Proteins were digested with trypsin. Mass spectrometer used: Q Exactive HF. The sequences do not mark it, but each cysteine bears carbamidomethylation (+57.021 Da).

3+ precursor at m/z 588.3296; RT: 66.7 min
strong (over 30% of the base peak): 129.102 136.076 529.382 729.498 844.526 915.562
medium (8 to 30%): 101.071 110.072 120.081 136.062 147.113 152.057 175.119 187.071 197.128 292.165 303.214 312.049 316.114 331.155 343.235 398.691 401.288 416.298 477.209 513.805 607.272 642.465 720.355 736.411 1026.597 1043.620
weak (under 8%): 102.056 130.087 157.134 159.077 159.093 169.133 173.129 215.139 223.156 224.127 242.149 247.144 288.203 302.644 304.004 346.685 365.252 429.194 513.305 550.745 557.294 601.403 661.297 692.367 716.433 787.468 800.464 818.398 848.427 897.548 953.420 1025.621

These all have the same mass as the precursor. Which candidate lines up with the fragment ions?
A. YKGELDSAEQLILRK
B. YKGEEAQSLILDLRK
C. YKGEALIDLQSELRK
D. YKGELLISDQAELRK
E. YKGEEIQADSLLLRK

Answer: E, YKGEEIQADSLLLRK.

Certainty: 0.99
Annotated peaks: 147.113 y1, 303.214 y2, 416.298 y3, 529.382 y4, 642.465 y5, 729.498 y6, 365.252 y6 2+, 844.526 y7, 915.562 y8, 1043.620 y9, 736.411 y13 2+, 800.464 y14 2+, 292.165 b2, 607.272 b5, 720.355 b6, 129.102 y1-H2O, 130.087 y1-NH3, 897.548 y8-H2O, 1026.597 y9-NH3, 513.305 y9-H2O 2+, 513.805 y9-NH3 2+, 159.077 int. GE-CO, 187.071 int. GE, 242.149 int. IQ, 316.114 int. GEE, 101.071 Q immonium, 102.056 E immonium, 136.076 Y immonium